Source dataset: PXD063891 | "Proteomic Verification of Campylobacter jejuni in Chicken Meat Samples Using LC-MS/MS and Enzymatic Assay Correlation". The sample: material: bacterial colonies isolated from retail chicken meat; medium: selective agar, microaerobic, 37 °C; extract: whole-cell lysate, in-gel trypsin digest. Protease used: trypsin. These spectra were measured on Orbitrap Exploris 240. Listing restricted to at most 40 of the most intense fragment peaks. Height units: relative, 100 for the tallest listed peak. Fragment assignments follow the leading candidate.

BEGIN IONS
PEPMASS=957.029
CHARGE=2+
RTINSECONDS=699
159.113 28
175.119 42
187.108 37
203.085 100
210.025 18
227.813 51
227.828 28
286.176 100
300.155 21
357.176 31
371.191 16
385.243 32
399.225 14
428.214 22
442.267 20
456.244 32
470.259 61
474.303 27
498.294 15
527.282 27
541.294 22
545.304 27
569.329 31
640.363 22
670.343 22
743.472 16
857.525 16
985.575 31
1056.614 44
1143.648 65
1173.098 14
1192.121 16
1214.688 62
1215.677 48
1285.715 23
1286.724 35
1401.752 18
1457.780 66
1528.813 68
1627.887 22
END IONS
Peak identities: y1 +R at 175.119, y4 +SVL at 474.303, y7 +GLV at 743.472, y8 +N at 857.525, y9 +Q at 985.575, y10 +A at 1056.614, y11 +S at 1143.648, y12 +A at 1214.688, y13 +A at 1285.715, y15 +GD at 1457.780, y16 +A at 1528.813, y17 +V at 1627.887, b2 +SV at 187.108, b3 +V at 286.176, b4 +V at 385.243, a2 at 159.113, y13 M+1 at 1286.724
Possible peptides:
1. SVVVAGDAASAQNGLVSVLR (prob. 0.99)
Modified residues: none
Molecular formula: C81H141N25O28
Backbone bonds with an ion: 13 of 19
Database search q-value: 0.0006
Neutral mass: 1912.043 Da